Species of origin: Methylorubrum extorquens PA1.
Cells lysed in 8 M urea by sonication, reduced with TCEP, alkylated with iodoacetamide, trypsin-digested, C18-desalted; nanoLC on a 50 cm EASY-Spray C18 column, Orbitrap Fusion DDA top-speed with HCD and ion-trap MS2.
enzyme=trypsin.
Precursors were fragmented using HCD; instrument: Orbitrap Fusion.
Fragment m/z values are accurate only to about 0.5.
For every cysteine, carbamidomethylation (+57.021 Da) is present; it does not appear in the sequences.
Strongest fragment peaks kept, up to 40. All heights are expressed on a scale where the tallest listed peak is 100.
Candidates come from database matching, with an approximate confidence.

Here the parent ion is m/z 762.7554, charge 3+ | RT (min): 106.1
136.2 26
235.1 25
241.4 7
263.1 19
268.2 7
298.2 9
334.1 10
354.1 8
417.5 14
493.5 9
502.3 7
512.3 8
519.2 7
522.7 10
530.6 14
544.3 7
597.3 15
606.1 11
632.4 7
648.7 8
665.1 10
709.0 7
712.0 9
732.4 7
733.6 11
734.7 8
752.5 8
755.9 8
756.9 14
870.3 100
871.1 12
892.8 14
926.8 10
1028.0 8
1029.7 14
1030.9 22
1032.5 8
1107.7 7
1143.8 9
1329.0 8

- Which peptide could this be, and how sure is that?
  VYATLPEAIADLHFLLATTAR (confidence 99%)

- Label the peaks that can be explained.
  y5 = 519.2, y6 = 632.4, y8 = 892.8, y12 = 1329.0, y12²⁺ = 665.1, y16²⁺ = 870.3, y17²⁺ = 926.8, b2 = 263.1, b3 = 334.1, y5-NH3 = 502.3, a2 = 235.1, y9 or b10 = 1029.7, imm Y = 136.2